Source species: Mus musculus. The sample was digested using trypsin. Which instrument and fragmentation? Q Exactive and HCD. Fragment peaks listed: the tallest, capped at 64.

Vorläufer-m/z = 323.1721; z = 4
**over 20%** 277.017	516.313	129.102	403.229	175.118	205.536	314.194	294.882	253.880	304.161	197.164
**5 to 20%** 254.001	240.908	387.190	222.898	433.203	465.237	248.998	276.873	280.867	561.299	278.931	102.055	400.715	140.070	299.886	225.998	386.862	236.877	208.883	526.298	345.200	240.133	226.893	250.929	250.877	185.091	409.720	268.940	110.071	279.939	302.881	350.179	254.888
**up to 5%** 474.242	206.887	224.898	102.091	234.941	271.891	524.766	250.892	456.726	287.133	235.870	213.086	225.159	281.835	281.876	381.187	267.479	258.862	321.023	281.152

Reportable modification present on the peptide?
Negative.

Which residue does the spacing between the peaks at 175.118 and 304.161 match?
The distance between the peaks is 129.043, which fits the residue mass of glutamate (E), 129.043.

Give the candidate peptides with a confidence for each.
LQTEEKKEER [99%]

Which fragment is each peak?
* 175.118 = y1
* 304.161 = y2
* 433.203 = y3
* 561.299 = y4
* 281.152 = y4^2
* 345.200 = y5^2
* 409.720 = y6^2
* 474.242 = y7^2
* 524.766 = y8^2
* 350.179 = y8^3
* 287.133 = y2-17
* 400.715 = y6-18^2
* 465.237 = y7-18^2
* 102.055 = E immonium

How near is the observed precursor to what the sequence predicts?
With a calculated m/z of 323.1728, the error comes to -2.3 ppm.